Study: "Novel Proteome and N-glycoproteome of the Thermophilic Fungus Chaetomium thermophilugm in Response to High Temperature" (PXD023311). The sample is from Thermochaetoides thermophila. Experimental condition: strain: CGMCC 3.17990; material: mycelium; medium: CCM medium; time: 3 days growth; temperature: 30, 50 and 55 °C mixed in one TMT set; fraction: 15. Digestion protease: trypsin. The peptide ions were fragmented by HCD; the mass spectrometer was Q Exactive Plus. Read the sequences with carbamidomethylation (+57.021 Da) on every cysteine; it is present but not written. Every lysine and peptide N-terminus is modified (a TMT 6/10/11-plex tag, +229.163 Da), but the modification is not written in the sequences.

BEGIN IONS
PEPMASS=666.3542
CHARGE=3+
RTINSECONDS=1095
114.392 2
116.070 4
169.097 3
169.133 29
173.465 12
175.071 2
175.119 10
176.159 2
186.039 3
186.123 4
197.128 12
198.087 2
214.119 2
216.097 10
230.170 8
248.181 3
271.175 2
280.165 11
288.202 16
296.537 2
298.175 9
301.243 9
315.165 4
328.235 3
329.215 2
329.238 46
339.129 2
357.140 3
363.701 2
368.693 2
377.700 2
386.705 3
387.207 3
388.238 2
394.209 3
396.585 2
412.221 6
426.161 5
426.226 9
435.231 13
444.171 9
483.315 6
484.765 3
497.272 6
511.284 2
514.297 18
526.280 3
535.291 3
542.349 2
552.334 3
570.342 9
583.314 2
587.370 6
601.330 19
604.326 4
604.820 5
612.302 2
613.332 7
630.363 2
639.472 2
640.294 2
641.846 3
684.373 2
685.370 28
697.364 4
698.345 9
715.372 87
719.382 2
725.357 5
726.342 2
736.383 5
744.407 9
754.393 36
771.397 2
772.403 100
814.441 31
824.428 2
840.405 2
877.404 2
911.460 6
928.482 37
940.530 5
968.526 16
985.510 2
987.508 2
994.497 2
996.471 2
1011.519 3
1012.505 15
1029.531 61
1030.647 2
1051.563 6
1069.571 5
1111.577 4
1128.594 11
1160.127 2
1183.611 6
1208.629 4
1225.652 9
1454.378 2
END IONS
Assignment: VPGSN[Deamidated]SPVTNVNSPEIR (confidence 99%)
Monoisotopic mass: 1996.0428 Da
Error: -1.0 ppm
Share of listed intensity explained: 84%
Bond coverage: 14 of 16
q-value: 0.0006
Species: Chaetomium thermophilum
Precursor neutral mass: 1996.041 Da
Residues the ladder does not order: P2-G3, P14-E15
Marked peaks: 169.133 (internal-PV-CO), 175.119 (y1), 186.123 (internal-NV-CO), 197.128 (internal-PV), 198.087 (internal-TN-H2O), 214.119 (internal-NV), 216.097 (internal-TN), 230.170 (intact tag), 271.175 (y2-NH3), 280.165 (internal-PVT-H2O), 288.202 (y2), 298.175 (internal-PVT), 301.243 (a1), 315.165 (internal-VTN), 329.238 (b1), 357.140 (internal-PGSN[Deamidated]), 412.221 (internal-PVTN), 444.171 (internal-PGSN[Deamidated]S), 483.315 (b3), 497.272 (y4-NH3), 511.284 (internal-PVTNV), 514.297 (y4), 542.349 (a4), 552.334 (b4-H2O), 570.342 (b4), 583.314 (y5-H2O), 601.330 (y5), 604.326 (y11-H2O++), 604.820 (y11-NH3++), 613.332 (y11++), 685.370 (b5), 697.364 (y6-H2O), 698.345 (y6-NH3), 715.372 (y6), 744.407 (a6), 754.393 (b6-H2O), 772.403 (b6), 814.441 (y7), 911.460 (y8-NH3), 928.482 (y8), 940.530 (a8), 968.526 (b8), 1011.519 (y9-H2O), 1012.505 (y9-NH3), 1029.531 (y9), 1051.563 (b9-H2O), 1069.571 (b9), 1111.577 (y10-NH3), 1128.594 (y10), 1183.611 (b10), 1208.629 (y11-NH3), 1225.652 (y11)